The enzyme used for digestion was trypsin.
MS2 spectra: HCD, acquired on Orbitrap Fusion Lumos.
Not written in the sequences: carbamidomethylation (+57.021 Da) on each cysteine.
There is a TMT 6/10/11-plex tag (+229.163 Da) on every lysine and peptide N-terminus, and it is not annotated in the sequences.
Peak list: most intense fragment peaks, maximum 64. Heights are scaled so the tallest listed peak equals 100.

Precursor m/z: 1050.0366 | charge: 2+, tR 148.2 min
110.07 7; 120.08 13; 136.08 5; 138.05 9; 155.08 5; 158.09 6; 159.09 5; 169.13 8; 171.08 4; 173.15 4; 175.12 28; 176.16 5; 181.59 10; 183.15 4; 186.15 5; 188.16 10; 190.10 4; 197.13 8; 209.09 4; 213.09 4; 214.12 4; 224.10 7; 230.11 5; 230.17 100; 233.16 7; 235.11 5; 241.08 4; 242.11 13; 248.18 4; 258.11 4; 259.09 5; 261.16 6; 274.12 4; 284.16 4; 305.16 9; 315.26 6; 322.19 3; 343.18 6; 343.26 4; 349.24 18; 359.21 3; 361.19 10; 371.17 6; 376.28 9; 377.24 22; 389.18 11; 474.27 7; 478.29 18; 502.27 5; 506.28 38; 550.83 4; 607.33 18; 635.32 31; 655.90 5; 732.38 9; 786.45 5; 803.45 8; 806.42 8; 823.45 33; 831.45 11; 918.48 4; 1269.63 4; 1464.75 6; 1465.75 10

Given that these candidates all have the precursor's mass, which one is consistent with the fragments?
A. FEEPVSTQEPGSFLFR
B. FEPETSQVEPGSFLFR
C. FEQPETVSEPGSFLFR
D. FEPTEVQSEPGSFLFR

FEEPVSTQEPGSFLFR, option A.

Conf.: confident, 99%
Assigned peaks: 120.08 -> immonium F, 155.08 -> int PG, 158.09 -> y1-NH3, 169.13 -> int PV-CO, 175.12 -> y1, 197.13 -> int PV, 224.10 -> int PGS-H2O, 230.11 -> int TQ, 230.17 -> whole tag, 233.16 -> int FL-CO, 235.11 -> int SF, 241.08 -> int EE-H2O, 242.11 -> int PGS, 258.11 -> int QE, 259.09 -> int EE, 261.16 -> int FL, 284.16 -> int PVS, 305.16 -> y2-NH3, 322.19 -> y2, 349.24 -> a1, 377.24 -> b1, 389.18 -> int PGSF, 478.29 -> a2, 502.27 -> int PGSFL, 506.28 -> b2, 607.33 -> a3, 635.32 -> b3, 732.38 -> b4, 803.45 -> a5, 806.42 -> y7-NH3, 823.45 -> y7, 831.45 -> b5, 918.48 -> b6, 1464.75 -> y13, 1465.75 -> y13 M+1